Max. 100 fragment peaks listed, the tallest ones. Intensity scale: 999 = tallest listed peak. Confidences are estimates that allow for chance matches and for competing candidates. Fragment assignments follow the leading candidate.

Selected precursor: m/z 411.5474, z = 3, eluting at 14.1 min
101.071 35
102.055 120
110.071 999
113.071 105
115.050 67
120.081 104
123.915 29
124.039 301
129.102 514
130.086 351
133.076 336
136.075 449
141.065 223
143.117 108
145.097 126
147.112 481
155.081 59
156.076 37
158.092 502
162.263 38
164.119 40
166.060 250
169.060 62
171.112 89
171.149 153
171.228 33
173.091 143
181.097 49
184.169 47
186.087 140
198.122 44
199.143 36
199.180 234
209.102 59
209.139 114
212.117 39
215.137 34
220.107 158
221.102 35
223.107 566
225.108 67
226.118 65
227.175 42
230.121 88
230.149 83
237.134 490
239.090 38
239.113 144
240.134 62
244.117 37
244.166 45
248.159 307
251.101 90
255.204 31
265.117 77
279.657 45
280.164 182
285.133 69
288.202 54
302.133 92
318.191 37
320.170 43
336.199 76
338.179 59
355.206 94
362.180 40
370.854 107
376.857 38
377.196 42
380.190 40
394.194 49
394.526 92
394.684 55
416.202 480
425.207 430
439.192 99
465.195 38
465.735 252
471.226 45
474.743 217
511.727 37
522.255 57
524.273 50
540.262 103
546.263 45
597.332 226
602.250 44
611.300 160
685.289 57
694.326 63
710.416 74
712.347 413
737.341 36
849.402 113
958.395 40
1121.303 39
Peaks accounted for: 110.071 is imm H | 129.102 is y1-H2O | 158.092 is a2 | 237.134 is internal VH | 147.112 is y1 | 416.202 is y7-H2O++ | 136.075 is imm Y | 425.207 is y7++ | 712.347 is y6 | 130.086 is y1-NH3 | 248.159 is y2 | 465.735 is y8-H2O++ | 474.743 is y8++ | 611.300 is y5 | 171.149 is internal VV-CO | 239.113 is internal HT | 173.091 is internal TA | 186.087 is b2 | 145.097 is internal TA-CO | 102.055 is imm E | 209.139 is internal VH-CO | 849.402 is y7 | 143.117 is internal AV-CO | 540.262 is y4 | 439.192 is internal HTAE | 302.133 is internal TAE | 171.112 is internal AV | 230.149 is y2-H2O | 265.117 is internal YT | 336.199 is internal VVH | 169.060 is b2-NH3 | 155.081 is internal TA-H2O | 338.179 is b7-H2O++ | 522.255 is y4-H2O | 524.273 is y9++ | 394.194 is y3-NH3 | 465.195 is internal TAEY | 199.143 is internal VV | 221.102 is internal HT-H2O
Putative peptide: NAVVHTAEYTK
Match confidence: confident, 99%
Next best: nothing close
Mods: none
Chemical formula: C54H85N15O18
Calculated monoisotopic mass: 1231.6197 Da
From protein: Uncharacterized protein (DASC09_054980, A0AAV5QUH3)

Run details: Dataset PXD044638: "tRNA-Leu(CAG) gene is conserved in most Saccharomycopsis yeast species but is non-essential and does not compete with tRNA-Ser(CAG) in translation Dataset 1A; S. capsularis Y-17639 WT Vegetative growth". Sample from Saccharomycopsis capsularis. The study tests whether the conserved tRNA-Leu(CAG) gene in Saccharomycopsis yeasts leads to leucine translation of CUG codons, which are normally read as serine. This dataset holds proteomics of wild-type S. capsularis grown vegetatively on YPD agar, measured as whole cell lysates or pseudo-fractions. Enzyme used for proteolysis: trypsin. Instrument used: Q Exactive. Fragmentation used: HCD.